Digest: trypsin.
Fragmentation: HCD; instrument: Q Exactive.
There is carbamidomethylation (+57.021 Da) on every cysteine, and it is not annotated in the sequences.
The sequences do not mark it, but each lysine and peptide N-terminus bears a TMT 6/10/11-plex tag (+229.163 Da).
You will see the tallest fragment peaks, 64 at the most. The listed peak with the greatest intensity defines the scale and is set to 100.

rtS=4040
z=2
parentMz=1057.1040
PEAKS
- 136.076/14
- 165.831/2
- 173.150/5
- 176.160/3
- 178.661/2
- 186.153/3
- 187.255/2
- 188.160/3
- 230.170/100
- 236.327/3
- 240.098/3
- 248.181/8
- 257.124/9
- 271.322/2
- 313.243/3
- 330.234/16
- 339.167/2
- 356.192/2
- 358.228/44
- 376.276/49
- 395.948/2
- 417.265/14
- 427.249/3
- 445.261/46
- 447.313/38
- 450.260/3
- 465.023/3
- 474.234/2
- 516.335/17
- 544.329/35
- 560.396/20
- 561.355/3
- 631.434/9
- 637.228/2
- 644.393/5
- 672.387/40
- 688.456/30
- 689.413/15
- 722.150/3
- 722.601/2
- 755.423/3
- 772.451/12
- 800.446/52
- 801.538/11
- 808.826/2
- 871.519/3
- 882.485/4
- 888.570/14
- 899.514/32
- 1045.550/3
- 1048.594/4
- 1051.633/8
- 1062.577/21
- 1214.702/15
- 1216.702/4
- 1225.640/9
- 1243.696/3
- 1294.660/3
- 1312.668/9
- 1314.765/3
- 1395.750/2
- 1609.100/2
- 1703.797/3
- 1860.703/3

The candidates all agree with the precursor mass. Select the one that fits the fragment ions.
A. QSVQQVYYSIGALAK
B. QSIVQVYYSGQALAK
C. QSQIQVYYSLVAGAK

A
How many b and y ions does each candidate match? 18 for A, 6 for B and 4 for C.

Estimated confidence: 99%
Annotation:
* 136.076 = imm Y
* 230.170 = tag ion
* 257.124 = internal QQ
* 330.234 = a1
* 356.192 = internal VQQ
* 358.228 = b1
* 376.276 = y1
* 417.265 = a2
* 427.249 = b2-18
* 445.261 = b2
* 447.313 = y2
* 516.335 = a3
* 544.329 = b3
* 560.396 = y3
* 631.434 = y4
* 644.393 = a4
* 672.387 = b4
* 688.456 = y5
* 772.451 = a5
* 800.446 = b5
* 801.538 = y6
* 871.519 = a6
* 882.485 = b6-17
* 888.570 = y7
* 899.514 = b6
* 1045.550 = b7-17
* 1048.594 = precursor-17^2
* 1051.633 = y8
* 1062.577 = b7
* 1214.702 = y9
* 1225.640 = b8
* 1294.660 = b9-18
* 1312.668 = b9